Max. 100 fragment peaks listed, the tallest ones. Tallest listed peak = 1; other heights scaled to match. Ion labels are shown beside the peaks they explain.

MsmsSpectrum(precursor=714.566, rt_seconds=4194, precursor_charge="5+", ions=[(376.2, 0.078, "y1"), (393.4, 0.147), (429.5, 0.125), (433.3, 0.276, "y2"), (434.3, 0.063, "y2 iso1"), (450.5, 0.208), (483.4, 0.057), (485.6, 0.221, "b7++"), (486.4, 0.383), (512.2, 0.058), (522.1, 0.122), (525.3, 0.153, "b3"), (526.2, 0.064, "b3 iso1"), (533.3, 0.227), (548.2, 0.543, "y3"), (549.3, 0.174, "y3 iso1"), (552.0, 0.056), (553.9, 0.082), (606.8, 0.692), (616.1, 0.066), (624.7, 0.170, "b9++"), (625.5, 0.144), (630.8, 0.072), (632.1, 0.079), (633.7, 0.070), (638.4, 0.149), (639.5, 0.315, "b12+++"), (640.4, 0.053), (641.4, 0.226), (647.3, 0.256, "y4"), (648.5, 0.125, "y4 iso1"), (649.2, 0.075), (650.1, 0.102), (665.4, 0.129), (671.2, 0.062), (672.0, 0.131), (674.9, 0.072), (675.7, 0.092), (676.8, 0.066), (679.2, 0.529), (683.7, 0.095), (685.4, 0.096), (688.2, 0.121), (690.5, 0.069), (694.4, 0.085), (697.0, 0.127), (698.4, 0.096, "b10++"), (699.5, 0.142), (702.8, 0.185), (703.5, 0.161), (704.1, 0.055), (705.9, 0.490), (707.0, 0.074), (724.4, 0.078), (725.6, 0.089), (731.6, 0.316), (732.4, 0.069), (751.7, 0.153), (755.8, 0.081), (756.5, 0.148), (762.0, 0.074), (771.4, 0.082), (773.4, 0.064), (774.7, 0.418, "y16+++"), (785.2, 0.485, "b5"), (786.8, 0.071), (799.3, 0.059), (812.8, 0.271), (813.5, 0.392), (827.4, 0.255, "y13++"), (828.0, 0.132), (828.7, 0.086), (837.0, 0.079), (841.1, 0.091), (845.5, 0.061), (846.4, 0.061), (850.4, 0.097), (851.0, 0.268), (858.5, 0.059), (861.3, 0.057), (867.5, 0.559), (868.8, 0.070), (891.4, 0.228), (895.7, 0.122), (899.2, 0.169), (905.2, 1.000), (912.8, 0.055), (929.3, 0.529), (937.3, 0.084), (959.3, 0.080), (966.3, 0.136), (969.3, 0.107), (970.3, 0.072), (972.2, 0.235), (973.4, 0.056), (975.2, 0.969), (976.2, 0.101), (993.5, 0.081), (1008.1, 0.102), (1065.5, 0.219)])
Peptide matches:
#1 (tmt)-GTHMENAYDFYK(tmt)PNLASEYPLVDGK(tmt) plus a sodium ion in place of a proton (+21.982 Da), site not determined (prob. 0.90)
Protein: Hydroxymethylglutaryl-CoA synthase, mitochondrial (Hmgcs2, P54869); Protein's organism: Mus musculus; Neutral mass: 3567.794 Da

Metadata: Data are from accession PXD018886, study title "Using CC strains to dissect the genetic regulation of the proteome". This sample is of Mus musculus origin. Conditions of this sample: material: liver; strain: Collaborative Cross inbred strains (mixed); mixed: 10 Collaborative Cross mice of both sexes plus pooled reference channel. Peptides were generated by digestion with trypsin. Setup: Orbitrap Fusion Lumos, CID. Fragment masses are of low resolution, good to about 0.5 m/z.